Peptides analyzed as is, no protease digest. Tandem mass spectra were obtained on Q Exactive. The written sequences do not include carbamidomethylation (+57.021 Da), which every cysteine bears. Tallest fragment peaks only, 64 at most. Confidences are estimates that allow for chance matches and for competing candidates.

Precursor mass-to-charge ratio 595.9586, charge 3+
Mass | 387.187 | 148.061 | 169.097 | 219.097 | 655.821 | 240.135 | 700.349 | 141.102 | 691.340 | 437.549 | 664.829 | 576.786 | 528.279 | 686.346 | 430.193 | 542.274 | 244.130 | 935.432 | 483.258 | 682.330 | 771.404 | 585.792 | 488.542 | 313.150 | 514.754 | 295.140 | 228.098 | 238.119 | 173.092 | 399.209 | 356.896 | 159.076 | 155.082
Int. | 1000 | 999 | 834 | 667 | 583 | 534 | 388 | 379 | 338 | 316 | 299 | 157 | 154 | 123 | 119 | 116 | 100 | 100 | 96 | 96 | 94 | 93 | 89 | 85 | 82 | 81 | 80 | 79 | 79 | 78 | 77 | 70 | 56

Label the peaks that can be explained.
148.06 (y1+) | 219.10 (y2+) | 387.19 (y4+) | 244.13 (b2+) | 430.19 (b4+) | 771.40 (b8+) | 542.27 (b12++) | 585.79 (b13++) | 664.83 (b15++) | 576.79 (b13-H2O++) | 655.82 (b15-H2O++) | 691.34 (b16-H2O++) | 141.10 (PA-CO internal) | 155.08 (GP internal) | 159.08 (AS internal) | 169.10 (PA internal) | 240.14 (APA internal) | 313.15 (ASGP internal)

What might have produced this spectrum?
DKADKAAASGPASASAPAAE
Match confidence: firm